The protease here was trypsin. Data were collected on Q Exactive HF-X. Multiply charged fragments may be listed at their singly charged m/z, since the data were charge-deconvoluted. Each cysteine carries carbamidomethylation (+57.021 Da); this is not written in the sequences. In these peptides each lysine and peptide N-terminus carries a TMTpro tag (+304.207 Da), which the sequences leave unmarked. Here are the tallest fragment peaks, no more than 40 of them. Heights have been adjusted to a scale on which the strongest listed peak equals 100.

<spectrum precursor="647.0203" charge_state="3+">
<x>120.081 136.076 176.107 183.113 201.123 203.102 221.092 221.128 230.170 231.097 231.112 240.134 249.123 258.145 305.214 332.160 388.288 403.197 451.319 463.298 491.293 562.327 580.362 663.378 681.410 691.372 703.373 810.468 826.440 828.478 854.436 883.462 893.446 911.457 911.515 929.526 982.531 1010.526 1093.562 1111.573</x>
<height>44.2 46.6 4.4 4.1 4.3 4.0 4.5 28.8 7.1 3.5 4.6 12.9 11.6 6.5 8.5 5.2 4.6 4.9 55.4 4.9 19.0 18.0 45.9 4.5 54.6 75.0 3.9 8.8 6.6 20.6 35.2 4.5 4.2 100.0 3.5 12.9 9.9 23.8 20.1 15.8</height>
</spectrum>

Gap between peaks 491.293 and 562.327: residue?
A residue mass of 71.037, that of alanine (A), matches the observed gap of 71.034.

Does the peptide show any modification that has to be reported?
No modifications to list.

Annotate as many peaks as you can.
451.319 = y1 +K, 580.362 = y2 +E, 681.410 = y3 +T, 828.478 = y4 +F, 929.526 = y5 +T, 491.293 = b1 +W, 562.327 = b2 +A, 691.372 = b3 +E, 854.436 = b4 +Y, 911.457 = b5 +G, 1010.526 = b6 +V, 1111.573 = b7 +T, 810.468 = y4-H2O, 911.515 = y5-H2O, 893.446 = b5-H2O, 1093.562 = b7-H2O, 463.298 = a1, 663.378 = a3, 826.440 = a4, 883.462 = a5, 982.531 = a6, 183.113 = internal-VT-H2O, 201.123 = internal-VT, 203.102 = internal-TE-CO, 221.092 = internal-YG, 221.128 = internal-TF-CO, 231.097 = internal-TE, 231.112 = internal-TF-H2O, 240.134 = internal-GVT-H2O, 249.123 = internal-TF, 258.145 = internal-GVT, 120.081 = immonium F, 136.076 = immonium Y, 305.214 = intact tag

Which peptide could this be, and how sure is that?
* WAEYGVTFTEK (confidence 0.99)

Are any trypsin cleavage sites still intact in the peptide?
None.